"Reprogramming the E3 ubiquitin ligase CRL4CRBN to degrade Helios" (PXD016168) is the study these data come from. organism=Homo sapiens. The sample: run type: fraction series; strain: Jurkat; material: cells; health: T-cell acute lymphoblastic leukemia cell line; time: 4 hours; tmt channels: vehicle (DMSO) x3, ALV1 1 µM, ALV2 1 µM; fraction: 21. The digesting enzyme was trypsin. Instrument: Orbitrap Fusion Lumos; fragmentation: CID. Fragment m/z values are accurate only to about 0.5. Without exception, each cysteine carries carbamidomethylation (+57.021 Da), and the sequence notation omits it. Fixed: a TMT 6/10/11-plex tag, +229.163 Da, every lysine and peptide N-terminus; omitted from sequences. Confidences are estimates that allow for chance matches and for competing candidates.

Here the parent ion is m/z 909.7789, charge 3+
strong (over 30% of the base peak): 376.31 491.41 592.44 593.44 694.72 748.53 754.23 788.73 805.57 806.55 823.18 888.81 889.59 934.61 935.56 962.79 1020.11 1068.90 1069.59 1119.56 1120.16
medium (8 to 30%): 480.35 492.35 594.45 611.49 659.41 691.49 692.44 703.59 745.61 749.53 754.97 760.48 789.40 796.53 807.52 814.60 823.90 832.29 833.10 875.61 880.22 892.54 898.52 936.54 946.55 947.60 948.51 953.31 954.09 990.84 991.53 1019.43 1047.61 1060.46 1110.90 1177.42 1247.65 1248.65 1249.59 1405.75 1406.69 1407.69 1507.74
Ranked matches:
- AEASATDAGDESATSSIEGGVTDK (secure)
Chemical formula: C105[13C]8H185N27[15N]2O48 | Mass error: +0.5 ppm | Intensity explained: 40% | Backbone bonds with an ion: 15 of 23 | Residues the ladder does not order: A1-A5, G9-E11, S12-A13
Peak labels: {"y1": 376.31, "y2": 491.41, "y2 iso1": 492.35, "y3": 592.44, "y3 iso1": 593.44, "y10++": 611.49, "b5": 659.41, "y4": 691.49, "b13++": 703.59, "y5": 748.53, "b14++": 754.23, "b6": 760.48, "b15-H2O++": 788.73, "y14-H2O++": 796.53, "y6": 805.57, "b7": 875.61, "y7": 934.61, "b8": 946.55, "b19++": 990.84, "y8": 1047.61, "b21++": 1068.90, "b11": 1247.65, "b13": 1405.75}